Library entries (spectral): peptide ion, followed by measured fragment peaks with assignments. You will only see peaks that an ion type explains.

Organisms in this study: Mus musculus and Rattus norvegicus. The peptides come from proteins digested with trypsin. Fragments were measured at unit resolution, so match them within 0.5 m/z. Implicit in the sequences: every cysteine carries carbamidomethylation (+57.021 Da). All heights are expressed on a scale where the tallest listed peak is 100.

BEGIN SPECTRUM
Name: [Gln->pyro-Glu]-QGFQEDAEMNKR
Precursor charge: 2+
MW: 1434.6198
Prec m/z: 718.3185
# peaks
303.26,4 [y2];
374.73,2 [y6(2+)];
417.36,15 [y3];
427.22,3 [b4-17];
444.15,22 [b4];
445.26,6 [b4 M+1];
496.75,4 [y8(2+)];
548.28,44 [y4];
549.28,9 [y4 M+1];
555.14,4 [b5-18];
573.25,32 [b5];
574.39,2 [b5 M+1];
634.43,12 [y10(2+)];
659.29,6 [y5-18];
670.15,8 [b6-18];
677.38,41 [y5];
678.33,11 [y5 M+1];
688.23,17 [b6];
689.24,9 [b6 M+1];
709.72,71 [parent-18(2+)];
748.37,100 [y6];
749.53,23 [y6 M+1];
759.25,7 [b7];
845.39,11 [y7-18];
863.44,64 [y7];
864.60,17 [y7 M+1];
888.27,6 [b8];
974.53,6 [y8-18];
992.47,38 [y8];
993.53,16 [y8 M+1]
END SPECTRUM
Assignment confidence: very strong

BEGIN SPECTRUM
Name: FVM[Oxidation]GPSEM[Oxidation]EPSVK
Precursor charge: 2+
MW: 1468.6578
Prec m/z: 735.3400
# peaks
394.32,24 [b3];
430.43,21 [y4];
451.24,5 [b4];
612.26,100 [y11(2+)];
617.33,9 [b6-18];
706.48,22 [y6];
726.61,34 [parent-18(2+)];
764.53,5 [b7];
835.22,12 [y7];
1019.33,40 [y9];
1040.38,18 [b9];
1076.51,89 [y10];
1077.58,9 [y10 M+1]
END SPECTRUM
Assignment confidence: strong